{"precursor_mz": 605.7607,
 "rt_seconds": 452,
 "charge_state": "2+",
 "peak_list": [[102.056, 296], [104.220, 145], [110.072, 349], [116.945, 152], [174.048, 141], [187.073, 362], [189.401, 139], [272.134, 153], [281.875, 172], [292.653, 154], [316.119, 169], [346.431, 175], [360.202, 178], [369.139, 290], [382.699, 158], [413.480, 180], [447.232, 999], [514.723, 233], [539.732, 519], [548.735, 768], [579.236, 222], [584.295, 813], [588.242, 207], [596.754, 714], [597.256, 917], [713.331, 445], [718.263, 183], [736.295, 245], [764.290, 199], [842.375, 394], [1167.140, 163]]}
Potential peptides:
#1 [Gln->pyro-Glu]-QAGEEEHSARN, probability 0.99
Modifications: cyclisation to pyroglutamate on the N-terminus | Elemental formula: C47H71N17O21 | Theoretical neutral mass: 1209.5010 Da | Share of listed intensity explained: 71% | Backbone bonds with an ion: 7 of 10
Interpreted peaks: 360.20 [y3], 447.23 [y4], 584.30 [y5], 292.65 [y5²⁺], 713.33 [y6], 842.38 [y7], 514.72 [y9²⁺], 369.14 [b4], 764.29 [b7], 539.73 [b10²⁺], 272.13 [y2-NH3], 736.30 [a7], 596.75 [precursor-H2O²⁺], 597.26 [precursor-NH3²⁺], 187.07 [int(GE)], 102.06 [imm. E], 110.07 [imm. H]

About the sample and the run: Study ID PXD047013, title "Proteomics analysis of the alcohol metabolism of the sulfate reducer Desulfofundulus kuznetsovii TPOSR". The material is from Desulfofundulus sp. TPOSR. Sample conditions: strain: TPOSR (DSM 110707); genome: GCF_011393055.1; material: cells; treatment: lactate (20 mM) as electron donor; time: mid-exponential phase. The proteins were cleaved with trypsin. Instrument: Orbitrap Exploris 480 (fragmentation by HCD).